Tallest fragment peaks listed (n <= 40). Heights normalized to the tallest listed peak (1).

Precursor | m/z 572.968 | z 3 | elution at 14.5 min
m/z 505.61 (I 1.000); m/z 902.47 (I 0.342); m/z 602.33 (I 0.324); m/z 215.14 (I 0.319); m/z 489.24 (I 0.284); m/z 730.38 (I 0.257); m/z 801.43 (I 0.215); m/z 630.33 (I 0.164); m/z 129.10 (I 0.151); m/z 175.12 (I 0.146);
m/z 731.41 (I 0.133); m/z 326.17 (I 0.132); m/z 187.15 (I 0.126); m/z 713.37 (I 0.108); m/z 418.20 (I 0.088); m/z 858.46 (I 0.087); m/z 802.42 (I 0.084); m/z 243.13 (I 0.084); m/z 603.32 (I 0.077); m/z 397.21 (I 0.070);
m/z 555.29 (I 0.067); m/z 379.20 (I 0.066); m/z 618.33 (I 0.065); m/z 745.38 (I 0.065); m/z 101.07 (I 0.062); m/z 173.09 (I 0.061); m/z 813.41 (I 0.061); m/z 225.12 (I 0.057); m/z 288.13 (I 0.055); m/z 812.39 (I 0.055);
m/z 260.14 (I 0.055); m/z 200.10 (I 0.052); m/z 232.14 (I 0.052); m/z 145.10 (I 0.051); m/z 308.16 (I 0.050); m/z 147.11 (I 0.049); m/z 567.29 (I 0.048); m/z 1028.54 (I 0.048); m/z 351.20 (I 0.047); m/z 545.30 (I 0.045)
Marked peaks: {"Q immonium": 101.07, "y1": 175.12, "y2": 232.14, "y13^3": 505.61, "b5": 555.29, "precursor-NH3^3": 567.29, "y11^2": 630.33, "b8": 812.39}
Sequences that fit:
#1 SDVRPEGALQFREGR (prob. 90%)
Chemical formula: C72H117N25O24 | Monoisotopic mass: 1715.8703 Da | Intensity explained: 30% | Backbone bonds with an ion: 6 of 14 | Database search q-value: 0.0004 | Species: Acididesulfobacillus acetoxydans | Stretches of unproven order: S1-D2, V3-R4, E6-A8, L9-E13
Probable co-eluting peptide: ELTAQLAQDR [z=2] - b2 243.13, y3 418.20, y4 489.24, y5 602.33, y6 730.38, y7 801.43, y8 902.47

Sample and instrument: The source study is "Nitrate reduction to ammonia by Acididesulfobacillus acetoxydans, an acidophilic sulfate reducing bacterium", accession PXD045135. The biological source of the sample is Acididesulfobacillus acetoxydans. Conditions of this sample: strain: DSM 29876; material: cells; medium: anoxic basal medium with glycerol and yeast extract; time: mid-exponential phase; treatment: nitrate as electron acceptor (20 mM nitrate). The proteins underwent trypsin digestion. MS instrument: Orbitrap Exploris 480 | fragmentation: HCD.